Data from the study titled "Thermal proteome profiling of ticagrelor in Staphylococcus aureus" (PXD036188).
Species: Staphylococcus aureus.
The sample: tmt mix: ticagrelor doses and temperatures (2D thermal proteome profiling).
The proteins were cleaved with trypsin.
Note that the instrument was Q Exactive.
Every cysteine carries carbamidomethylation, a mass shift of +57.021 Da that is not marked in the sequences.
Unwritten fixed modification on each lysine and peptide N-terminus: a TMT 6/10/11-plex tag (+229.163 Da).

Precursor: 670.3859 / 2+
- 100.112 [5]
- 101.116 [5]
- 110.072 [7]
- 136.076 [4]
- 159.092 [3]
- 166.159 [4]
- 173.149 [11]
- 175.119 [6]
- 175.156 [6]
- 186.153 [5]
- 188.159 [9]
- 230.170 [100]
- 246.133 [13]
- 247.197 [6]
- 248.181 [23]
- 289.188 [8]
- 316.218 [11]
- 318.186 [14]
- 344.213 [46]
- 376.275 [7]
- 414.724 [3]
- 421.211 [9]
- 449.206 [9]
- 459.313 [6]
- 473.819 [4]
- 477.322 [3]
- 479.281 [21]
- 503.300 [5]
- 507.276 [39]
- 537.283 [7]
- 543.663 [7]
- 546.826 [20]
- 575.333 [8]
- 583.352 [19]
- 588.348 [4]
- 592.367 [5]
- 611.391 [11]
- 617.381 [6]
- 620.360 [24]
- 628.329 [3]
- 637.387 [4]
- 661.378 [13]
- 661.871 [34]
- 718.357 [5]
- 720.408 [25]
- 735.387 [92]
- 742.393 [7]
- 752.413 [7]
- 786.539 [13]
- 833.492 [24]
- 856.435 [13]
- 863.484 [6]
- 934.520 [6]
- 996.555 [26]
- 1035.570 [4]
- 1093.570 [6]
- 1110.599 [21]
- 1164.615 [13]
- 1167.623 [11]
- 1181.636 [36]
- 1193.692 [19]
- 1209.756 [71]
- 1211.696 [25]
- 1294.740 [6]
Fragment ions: y4 (720.408), y5 (833.492), y6 (996.555), b1 (344.213), b2 (507.276), b3 (620.360), b4 (735.387), b5²⁺ (546.826), b6 (1193.692), b4-NH3 (718.357), a1 (316.218), a2 (479.281), a3 (592.367), precursor-H2O²⁺ (661.378), precursor-NH3²⁺ (661.871), int KT (459.313), immonium Y (136.076), tag ion (230.170)
Likeliest peptide: NYLDKTQ [firm, 99%]
Precursor mass error: +1.7 ppm; Backbone bonds with an ion: 6 of 6; Observed mass: 1338.757 Da